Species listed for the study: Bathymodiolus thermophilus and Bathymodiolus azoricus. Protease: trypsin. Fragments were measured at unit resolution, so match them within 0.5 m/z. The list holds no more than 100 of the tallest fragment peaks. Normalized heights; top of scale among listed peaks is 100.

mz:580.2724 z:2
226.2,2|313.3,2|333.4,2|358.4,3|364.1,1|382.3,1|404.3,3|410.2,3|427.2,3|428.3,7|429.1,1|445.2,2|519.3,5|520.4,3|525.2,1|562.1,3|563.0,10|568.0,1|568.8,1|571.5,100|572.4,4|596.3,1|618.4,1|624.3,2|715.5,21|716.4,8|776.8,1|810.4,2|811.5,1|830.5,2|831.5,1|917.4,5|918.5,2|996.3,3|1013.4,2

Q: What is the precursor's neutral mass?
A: Computed: 1158.530 Da. Method: (m/z − 1.00728) × 2.

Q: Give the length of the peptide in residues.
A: A total of 10 residues.

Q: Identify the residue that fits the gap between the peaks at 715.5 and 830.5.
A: Subtraction gives 115.0, which matches the residue mass of aspartate (D) (115.0).

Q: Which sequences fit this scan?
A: QNSDPVDAWK
Est. probability: 99%

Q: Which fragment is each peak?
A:
* 226.2 = b2-NH3
* 313.3 = b3-NH3
* 358.4 = y6²⁺
* 404.3 = y3
* 427.2 = b4-H2O
* 428.3 = b4-NH3
* 429.1 = b4-NH3+i
* 445.2 = b4
* 519.3 = y4
* 571.5 = prec-H2O²⁺
* 624.3 = b6-NH3
* 715.5 = y6
* 716.4 = y6+i
* 810.4 = b8-NH3
* 811.5 = b8-NH3+i
* 830.5 = y7
* 831.5 = y7+i
* 917.4 = y8
* 918.5 = y8+i

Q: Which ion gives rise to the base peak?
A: The peak at m/z 571.5 belongs to prec-H2O²⁺, i.e. the whole peptide after loss of water.

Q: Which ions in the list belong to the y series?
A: y3, y4, y6, y7 and y8.

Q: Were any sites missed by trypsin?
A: No missed cleavages.